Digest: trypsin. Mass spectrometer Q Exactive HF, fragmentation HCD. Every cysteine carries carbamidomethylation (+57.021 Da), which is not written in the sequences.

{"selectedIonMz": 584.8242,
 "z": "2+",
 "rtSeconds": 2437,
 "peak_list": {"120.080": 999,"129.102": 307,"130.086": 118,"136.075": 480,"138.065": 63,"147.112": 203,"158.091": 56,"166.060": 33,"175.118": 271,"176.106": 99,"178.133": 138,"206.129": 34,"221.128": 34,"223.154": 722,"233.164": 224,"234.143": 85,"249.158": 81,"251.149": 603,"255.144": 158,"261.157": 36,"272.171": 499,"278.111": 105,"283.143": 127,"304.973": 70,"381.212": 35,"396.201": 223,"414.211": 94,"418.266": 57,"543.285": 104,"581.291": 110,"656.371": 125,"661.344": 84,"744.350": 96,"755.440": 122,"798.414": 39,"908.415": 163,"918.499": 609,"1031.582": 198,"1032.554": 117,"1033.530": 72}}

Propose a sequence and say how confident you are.
HLYVLAAEPR (0.99)

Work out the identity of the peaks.
223.154 a2
918.499 y8
251.149 b2
272.171 y2
136.075 Y immonium
175.118 y1
396.201 b3-H2O
1031.582 y9
255.144 y2-NH3
656.371 y6
755.440 y7
543.285 y5
414.211 b3
158.091 y1-NH3

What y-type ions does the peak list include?
y1, y2, y5, y6, y7, y8 and y9.

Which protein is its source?
Anaphase-promoting complex subunit 1 (Anapc1, P53995), residues 1608 to 1617.